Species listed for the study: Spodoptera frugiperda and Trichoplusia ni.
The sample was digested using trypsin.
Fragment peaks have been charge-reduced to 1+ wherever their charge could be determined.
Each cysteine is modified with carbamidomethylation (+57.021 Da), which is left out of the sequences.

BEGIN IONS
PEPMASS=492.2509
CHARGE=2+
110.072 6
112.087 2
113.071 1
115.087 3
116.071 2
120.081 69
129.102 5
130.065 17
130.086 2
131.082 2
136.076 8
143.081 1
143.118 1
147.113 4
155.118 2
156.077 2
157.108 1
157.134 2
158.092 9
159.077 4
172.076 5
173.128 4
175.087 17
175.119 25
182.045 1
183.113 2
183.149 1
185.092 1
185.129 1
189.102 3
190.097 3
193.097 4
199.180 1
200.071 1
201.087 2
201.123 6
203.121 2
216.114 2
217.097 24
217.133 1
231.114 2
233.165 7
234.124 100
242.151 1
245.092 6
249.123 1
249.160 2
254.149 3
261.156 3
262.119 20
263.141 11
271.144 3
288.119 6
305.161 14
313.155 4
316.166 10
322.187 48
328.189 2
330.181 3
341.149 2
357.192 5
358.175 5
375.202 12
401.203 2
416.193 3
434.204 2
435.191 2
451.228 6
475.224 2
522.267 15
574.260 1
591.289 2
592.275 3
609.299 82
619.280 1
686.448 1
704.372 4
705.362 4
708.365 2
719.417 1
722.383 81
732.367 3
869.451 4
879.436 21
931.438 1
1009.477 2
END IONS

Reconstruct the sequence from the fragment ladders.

Precursor: m/z 492.2509; charge: 2+; neutral mass: 982.487 Da.

y ladder, starting at 19.018 for water plus a proton, read from the C-terminus:
y1 175.119: +156.101 = R
y2 322.187: +147.068 = F
y3 451.228: +129.041 = E
y4 522.267: +71.039 = A
y5 609.299: +87.032 = S
y6 722.383: +113.084 = L/I
y7 869.451: +147.068 = F
From the last y ion to the whole peptide (MH+): 114.04 = N

b-ion series, N-terminus onward, starting at 1.007 (a proton):
b2 262.119: +261.112 = a gap that may be F + N (this step gives no order)
b3 375.202: +113.083 = L/I

The match is NFLSAEFR (calculated mass 982.487 Da). The mass differences alone cannot distinguish L from I.

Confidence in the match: 99%
Fragment matches:
Imm-R-NH3 112.09
Imm-F 120.08
internal SA-CO 131.08
y1-H2O 157.11
y1-NH3 158.09
internal SA 159.08
internal LS-CO 173.13
y1 175.12
internal LS-H2O 183.11
internal AE 201.09
internal LS 201.12
a2 234.12
b2-NH3 245.09
b2 262.12
internal SAE 288.12
y2-NH3 305.16
y2 322.19
b3-H2O 357.19
b3-NH3 358.18
b3 375.20
internal LSAE 401.20
y3-NH3 434.20
y3 451.23
y4 522.27
y5-H2O 591.29
y5-NH3 592.28
y5 609.30
y6-H2O 704.37
y6-NH3 705.36
y6 722.38
y7 869.45